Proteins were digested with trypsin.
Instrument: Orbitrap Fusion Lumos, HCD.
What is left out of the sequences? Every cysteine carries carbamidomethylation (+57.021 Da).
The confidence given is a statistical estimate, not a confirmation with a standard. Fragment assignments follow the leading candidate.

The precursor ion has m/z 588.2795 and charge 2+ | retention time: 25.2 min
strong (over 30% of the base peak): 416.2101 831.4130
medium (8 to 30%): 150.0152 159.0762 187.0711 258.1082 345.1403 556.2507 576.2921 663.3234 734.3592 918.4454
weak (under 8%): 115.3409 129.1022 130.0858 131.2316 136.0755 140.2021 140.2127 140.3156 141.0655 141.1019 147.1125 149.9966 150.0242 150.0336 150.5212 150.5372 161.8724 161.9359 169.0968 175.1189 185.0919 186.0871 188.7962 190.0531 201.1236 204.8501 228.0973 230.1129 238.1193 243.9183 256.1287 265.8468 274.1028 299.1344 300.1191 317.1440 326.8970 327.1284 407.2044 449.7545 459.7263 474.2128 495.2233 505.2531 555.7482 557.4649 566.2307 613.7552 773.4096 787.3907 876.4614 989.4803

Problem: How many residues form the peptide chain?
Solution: It contains 12 residues.

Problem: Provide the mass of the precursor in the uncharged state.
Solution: 1174.544 Da, the result of (m/z minus 1.00728) times 2.

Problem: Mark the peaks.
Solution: 141.10 -> internal-PA-CO; 159.08 -> a(2); 169.10 -> internal-PA; 175.12 -> y(1); 185.09 -> internal-SP; 187.07 -> b(2); 230.11 -> a(3); 238.12 -> internal-ASP-H2O; 256.13 -> internal-ASP; 258.11 -> b(3); 274.10 -> internal-DAS; 317.14 -> a(4); 327.13 -> b(4)-H2O; 345.14 -> b(4); 407.20 -> y(8)-H2O 2+; 416.21 -> y(8) 2+; 459.73 -> y(9) 2+; 495.22 -> b(6)-H2O; 505.25 -> y(4); 576.29 -> y(5); 663.32 -> y(6); 734.36 -> y(7); 831.41 -> y(8); 918.45 -> y(9); 989.48 -> y(10)

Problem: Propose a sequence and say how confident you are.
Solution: ADASPASAGICR
ID confidence: confident